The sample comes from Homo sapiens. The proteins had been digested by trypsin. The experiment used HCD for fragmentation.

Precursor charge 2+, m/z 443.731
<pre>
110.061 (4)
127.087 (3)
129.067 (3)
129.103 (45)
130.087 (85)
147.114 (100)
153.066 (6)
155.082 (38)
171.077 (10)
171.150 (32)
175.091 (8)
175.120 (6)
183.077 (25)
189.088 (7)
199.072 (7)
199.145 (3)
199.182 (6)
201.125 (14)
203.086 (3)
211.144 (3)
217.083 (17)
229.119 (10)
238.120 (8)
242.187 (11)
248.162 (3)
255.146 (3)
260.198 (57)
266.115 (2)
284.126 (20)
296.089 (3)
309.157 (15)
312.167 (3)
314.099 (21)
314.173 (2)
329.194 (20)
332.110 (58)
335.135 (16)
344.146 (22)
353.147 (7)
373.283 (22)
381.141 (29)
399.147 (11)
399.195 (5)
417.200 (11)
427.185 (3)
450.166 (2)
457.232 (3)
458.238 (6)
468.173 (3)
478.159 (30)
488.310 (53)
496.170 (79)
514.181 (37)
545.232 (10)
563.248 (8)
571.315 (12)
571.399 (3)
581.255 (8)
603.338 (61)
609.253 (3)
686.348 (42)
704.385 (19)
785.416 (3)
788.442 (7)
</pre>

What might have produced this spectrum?
[-17.0265]-QATDDIIK, probability 99%

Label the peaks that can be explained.
  129.103 y1-H2O+
  130.087 y1-NH3+
  147.114 y1+
  155.082 a2+
  183.077 b2+
  189.088 TD-CO internal
  199.072 TD-H2O internal
  201.125 DI-CO internal
  217.083 TD internal
  229.119 DI internal
  242.187 y2-H2O+
  260.198 y2+
  266.115 b3-H2O+
  284.126 b3+
  314.099 TDD-H2O internal
  332.110 TDD internal
  344.146 DDI internal
  373.283 y3+
  381.141 b4-H2O+
  457.232 DDII internal
  488.310 y4+
  496.170 b5-H2O+
  514.181 b5+
  603.338 y5+
  609.253 b6-H2O+
  704.385 y6+

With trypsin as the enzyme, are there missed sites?
Missed sites: 0.

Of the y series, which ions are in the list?
y1, y2, y3, y4, y5 and y6.